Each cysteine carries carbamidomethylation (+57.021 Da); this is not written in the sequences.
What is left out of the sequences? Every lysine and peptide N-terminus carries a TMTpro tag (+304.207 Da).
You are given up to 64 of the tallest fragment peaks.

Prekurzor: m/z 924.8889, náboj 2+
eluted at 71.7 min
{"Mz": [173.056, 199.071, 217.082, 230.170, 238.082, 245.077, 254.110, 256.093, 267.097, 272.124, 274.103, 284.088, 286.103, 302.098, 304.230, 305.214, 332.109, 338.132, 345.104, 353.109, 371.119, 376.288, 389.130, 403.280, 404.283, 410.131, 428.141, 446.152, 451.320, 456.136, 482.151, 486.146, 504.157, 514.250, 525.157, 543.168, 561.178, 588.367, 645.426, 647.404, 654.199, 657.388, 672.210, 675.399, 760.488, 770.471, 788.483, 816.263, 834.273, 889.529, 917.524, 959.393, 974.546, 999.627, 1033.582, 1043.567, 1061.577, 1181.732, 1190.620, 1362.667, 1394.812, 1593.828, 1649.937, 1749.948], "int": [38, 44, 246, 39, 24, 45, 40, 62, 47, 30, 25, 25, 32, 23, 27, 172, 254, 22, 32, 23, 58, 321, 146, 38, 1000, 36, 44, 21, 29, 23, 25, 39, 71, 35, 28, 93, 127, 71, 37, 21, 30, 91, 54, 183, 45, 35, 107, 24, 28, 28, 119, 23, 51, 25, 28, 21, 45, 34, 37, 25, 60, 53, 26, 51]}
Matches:
1. VPSSLEGSEGDGDT(+79.97)D | firm
Monoisotopic mass: 1847.7635 Da; Precursor error: -0.1 ppm; Backbone bonds with an ion: 9 of 14; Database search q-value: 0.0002; Source protein: Pseudouridylate synthase 1 homolog (Pus1, Q9WU56); Location: 409-423; Measured neutral mass: 1847.763 Da; Order not shown by the fragments: P2-S3, G10-D11, G12-D15
Fragment ions: 404.283: b1; 376.288: a1; 332.109: y3-98; 217.082: y2-98; 675.399: b4; 305.214: whole tag; 389.130: y4-98; 561.178: y6-98; 917.524: b6; 788.483: b5; 657.388: b4-18; 504.157: y5-98; 588.367: b3; 256.093: int EGS-18; 974.546: b7; 760.488: a5; 1061.577: b8; 173.056: int GD; 1190.620: b9; 770.471: b5-18; 514.250: int PSSLE; 345.104: int GDGD; 272.124: int PSS; 834.273: y9-98; 1033.582: a8; 889.529: a6; 1362.667: b11; 284.088: int EGD-18; 274.103: int EGS; 302.098: int EGD; 647.404: a4; 1043.567: b8-18

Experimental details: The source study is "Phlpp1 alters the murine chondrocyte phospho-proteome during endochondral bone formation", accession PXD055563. The biological material was derived from Mus musculus. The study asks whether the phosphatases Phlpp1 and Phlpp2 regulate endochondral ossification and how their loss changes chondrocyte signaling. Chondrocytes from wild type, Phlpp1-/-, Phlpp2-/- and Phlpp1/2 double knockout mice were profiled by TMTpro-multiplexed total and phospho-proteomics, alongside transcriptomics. Sample conditions: material: chondrocytes; extract: phosphopeptide enriched (Fe-NTA); fraction: 09. Digested with trypsin. MS instrument: Orbitrap Fusion Lumos.